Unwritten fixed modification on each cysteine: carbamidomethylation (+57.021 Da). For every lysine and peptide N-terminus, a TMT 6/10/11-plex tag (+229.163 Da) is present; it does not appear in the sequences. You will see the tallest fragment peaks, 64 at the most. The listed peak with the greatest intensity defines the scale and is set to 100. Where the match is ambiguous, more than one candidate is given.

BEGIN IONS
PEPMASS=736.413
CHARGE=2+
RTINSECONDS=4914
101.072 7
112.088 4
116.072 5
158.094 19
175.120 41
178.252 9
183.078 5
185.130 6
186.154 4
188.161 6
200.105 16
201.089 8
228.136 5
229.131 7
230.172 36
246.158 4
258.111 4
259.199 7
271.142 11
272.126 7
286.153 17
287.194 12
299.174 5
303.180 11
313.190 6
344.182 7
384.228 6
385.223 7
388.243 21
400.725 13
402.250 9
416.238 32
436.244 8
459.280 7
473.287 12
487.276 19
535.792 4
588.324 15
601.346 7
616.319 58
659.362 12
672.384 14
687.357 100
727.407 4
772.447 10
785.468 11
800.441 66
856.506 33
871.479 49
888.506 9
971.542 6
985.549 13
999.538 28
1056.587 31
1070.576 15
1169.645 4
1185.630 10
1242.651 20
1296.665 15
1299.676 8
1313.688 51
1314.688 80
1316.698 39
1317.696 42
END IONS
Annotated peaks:
m/z 175.12: y1
m/z 246.16: y2
m/z 303.18: y3
m/z 402.25: y4
m/z 473.29: y5
m/z 601.35: y6
m/z 672.38: y7
m/z 785.47: y8
m/z 856.51: y9
m/z 985.55: y10
m/z 1056.59: y11
m/z 1185.63: y12
m/z 287.19: b1
m/z 416.24: b2
m/z 487.28: b3
m/z 616.32: b4
m/z 687.36: b5
m/z 800.44: b6
m/z 871.48: b7
m/z 999.54: b8
m/z 1070.58: b9
m/z 1169.65: b10
m/z 158.09: y1-NH3
m/z 229.13: y2-NH3
m/z 286.15: y3-NH3
m/z 385.22: y4-NH3
m/z 259.20: a1
m/z 388.24: a2
m/z 459.28: a3
m/z 588.32: a4
m/z 659.36: a5
m/z 772.45: a6
m/z 971.54: a8
m/z 727.41: parent-H2O++
m/z 183.08: int. EA-H2O
m/z 185.13: int. AL
m/z 200.11: int. AQ
m/z 201.09: int. EA
m/z 228.14: int. AVG
m/z 271.14: int. AQA
m/z 272.13: int. AEA
m/z 299.17: int. QAV
m/z 313.19: int. LAQ
m/z 384.23: int. ALAQ
m/z 101.07: immonium Q
m/z 112.09: immonium R-NH3
m/z 230.17: intact tag
Ranking:
#1 GEAEALAQAVGAR | 99%
Elemental formula: C59[13C]4H107N18[15N]O21
Monoisotopic mass: 1470.7993 Da
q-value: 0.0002
Precursor neutral mass: 1470.811 Da
Order not shown by the fragments: none

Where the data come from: Derived from Desulfitobacterium hafniense DCB-2. Conditions of this sample: strain: DCB-2; material: cells; extract: OFF-Gel peptide fraction; fraction: 01. Proteolytic enzyme: trypsin. The instrument in this experiment was Orbitrap Fusion Lumos; ions were fragmented by HCD.